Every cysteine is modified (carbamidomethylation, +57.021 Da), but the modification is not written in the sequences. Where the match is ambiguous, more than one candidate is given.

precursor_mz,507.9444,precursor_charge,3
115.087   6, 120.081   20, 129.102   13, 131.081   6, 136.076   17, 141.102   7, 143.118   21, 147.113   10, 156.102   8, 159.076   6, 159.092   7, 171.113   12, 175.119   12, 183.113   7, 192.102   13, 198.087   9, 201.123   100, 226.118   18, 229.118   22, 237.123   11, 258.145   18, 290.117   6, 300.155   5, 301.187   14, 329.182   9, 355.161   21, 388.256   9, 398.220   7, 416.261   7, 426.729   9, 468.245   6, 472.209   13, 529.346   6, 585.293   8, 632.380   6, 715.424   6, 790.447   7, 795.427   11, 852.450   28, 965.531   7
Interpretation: DIASGLIGPLIHCR
Match confidence: 0.99
Formula: C66H112N20O19S; Backbone bonds with an ion: 8 of 13; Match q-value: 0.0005; Neutral mass: 1520.811 Da; Order not fixed by the main ion series: D1-I2, S4-L6, P9-L10, H12-C13
Ion assignments: 131.081 = internal AS-CO; 143.118 = internal GL-CO; 159.076 = internal AS; 171.113 = internal GL; 175.119 = y1; 201.123 = a2; 229.118 = b2; 258.145 = internal SGL; 300.155 = b3; 329.182 = internal IASG; 398.220 = y6(2+); 426.729 = y7(2+); 472.209 = y3; 585.293 = y4; 795.427 = y6; 852.450 = y7; 965.531 = y8

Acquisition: Protein digestion was performed with trypsin. Instrument: Q Exactive (fragmentation by HCD).